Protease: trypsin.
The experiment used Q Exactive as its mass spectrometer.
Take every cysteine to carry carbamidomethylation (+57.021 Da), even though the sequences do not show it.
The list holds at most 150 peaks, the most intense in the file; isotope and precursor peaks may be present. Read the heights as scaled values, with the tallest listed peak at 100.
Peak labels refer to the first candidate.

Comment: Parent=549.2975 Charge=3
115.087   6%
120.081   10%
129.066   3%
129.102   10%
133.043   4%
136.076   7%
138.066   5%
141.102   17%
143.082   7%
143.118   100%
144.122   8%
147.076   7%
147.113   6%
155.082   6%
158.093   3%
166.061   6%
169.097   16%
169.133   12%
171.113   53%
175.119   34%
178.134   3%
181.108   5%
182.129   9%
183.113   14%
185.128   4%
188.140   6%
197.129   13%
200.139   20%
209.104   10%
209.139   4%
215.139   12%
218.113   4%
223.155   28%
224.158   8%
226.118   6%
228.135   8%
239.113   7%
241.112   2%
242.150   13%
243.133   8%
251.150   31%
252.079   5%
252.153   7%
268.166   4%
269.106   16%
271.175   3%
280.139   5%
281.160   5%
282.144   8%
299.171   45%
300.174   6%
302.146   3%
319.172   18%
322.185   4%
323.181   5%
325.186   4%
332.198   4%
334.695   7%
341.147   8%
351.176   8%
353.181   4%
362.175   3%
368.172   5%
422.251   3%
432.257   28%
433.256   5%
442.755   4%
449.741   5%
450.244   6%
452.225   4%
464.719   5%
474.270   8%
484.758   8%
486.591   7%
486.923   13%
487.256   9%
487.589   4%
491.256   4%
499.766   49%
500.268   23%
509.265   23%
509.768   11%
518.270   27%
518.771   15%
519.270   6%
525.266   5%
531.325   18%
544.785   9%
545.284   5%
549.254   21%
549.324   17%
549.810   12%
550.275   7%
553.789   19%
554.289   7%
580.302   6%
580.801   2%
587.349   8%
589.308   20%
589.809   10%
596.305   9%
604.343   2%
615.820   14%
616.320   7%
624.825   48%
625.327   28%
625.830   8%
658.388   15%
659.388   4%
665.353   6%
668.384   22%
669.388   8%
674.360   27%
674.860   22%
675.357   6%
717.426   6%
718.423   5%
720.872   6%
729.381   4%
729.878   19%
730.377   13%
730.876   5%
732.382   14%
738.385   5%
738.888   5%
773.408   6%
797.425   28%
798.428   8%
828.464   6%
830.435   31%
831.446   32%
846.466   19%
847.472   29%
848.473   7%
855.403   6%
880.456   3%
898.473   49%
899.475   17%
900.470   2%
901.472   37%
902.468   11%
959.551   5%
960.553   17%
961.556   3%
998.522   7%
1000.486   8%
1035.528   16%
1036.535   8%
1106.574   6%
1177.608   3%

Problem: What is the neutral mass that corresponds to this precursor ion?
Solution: Applying (m/z − 1.00728) × 3 yields 1644.871 Da.

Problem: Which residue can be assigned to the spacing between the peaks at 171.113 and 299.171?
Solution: The gap comes to 128.058. The residue that fits is glutamine (Q), residue mass 128.059.

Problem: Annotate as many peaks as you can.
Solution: 143.118 is a2, 171.113 is b2, 898.473 is y8, 624.825 is y12^2, 299.171 is b3, 175.119 is y1, 831.446 is b9-H2O, 432.257 is y4, 625.327 is y12^2 M+1, 797.425 is y7, 674.360 is y13^2, 518.270 is y9^2, 509.265 is y9-H2O^2, 674.860 is y13^2 M+1, 668.384 is y6, 589.308 is y11^2, 200.139 is int(QV-CO), 729.878 is y14-NH3^2, 553.789 is y10^2, 319.172 is y3, 531.325 is y5, 899.475 is y8 M+1, 1035.528 is y9, 518.771 is y9^2 M+1, 615.820 is y12-H2O^2, 730.377 is y14-NH3^2 M+1, 242.150 is int(LQ), 509.768 is y9-H2O^2 M+1, 209.104 is int(AH), 589.809 is y11^2 M+1, 544.785 is y10-H2O^2, 625.830 is y12^2 M+2, 1036.535 is y9 M+1, 351.176 is int(AAAH), 282.144 is b3-NH3, 669.388 is y6 M+1, 228.135 is int(QV), 798.428 is y7 M+1, 144.122 is a2 M+1, 554.289 is y10^2 M+1, 239.113 is int(HT), 143.082 is int(AA), 616.320 is y12-H2O^2 M+1, 334.695 is y6^2, 1106.574 is y10, 665.353 is y13-H2O^2, 580.302 is y11-H2O^2, 675.357 is y13^2 M+2, 519.270 is y9^2 M+2, 115.087 is int(AA-CO), 300.174 is b3 M+1, 281.160 is b3-H2O, 738.888 is y14^2 M+1, 433.256 is y4 M+1, 449.741 is y8^2, 181.108 is int(AH-CO), 730.876 is y14-NH3^2 M+2, 738.385 is y14^2, 280.139 is int(AAH), 545.284 is y10-H2O^2 M+1, 729.381 is y14-H2O^2, 302.146 is y3-NH3, 271.175 is a3, 1177.608 is y11, 880.456 is y8-H2O, 158.093 is y1-NH3, 580.801 is y11-H2O^2 M+1

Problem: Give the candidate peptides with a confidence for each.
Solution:
* GLQVAAAHTEHVLGSR, confident, 99%
Looks chimeric with: VPAGDALAVER (2+, m/z 549.30): 197.129 is b2, 268.166 is b3, 325.186 is b4, 474.270 is y4, 587.349 is y5, 658.388 is y6, 830.435 is y8, 901.472 is y9, 998.522 is y10